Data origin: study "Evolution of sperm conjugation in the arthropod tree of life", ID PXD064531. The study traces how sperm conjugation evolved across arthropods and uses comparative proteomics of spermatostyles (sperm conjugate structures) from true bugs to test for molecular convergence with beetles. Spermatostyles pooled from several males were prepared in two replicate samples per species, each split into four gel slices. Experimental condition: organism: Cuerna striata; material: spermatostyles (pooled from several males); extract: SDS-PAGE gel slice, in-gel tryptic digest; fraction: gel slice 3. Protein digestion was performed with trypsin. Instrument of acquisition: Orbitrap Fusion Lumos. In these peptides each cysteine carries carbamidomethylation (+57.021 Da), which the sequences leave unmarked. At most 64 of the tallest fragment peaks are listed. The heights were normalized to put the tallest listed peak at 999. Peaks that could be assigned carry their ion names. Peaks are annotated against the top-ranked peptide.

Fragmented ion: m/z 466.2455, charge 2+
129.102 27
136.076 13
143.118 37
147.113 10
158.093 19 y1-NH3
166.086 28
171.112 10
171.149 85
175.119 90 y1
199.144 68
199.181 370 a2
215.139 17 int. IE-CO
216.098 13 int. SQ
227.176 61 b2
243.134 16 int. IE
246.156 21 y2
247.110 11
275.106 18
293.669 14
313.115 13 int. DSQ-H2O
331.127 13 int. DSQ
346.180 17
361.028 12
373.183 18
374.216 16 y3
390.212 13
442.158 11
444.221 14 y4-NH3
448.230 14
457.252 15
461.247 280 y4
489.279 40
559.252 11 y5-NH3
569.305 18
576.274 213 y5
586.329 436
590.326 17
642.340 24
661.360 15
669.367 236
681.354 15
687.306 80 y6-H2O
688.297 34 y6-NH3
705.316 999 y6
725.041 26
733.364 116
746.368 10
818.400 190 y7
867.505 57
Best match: LIEDSQAR [0.99]
Theoretical neutral mass: 930.4771 Da
Precursor error: -0.7 ppm
Intensity explained: 63%
Precursor neutral mass: 930.476 Da
Residues whose order the peaks leave open: none
Another precursor seems to contribute: VVM(+15.99)PVQSR (2+), giving b2 at 199.144 | b3 at 346.180 | y3 at 390.212 | y4 at 489.279 | y5 at 586.329 | y6 at 733.364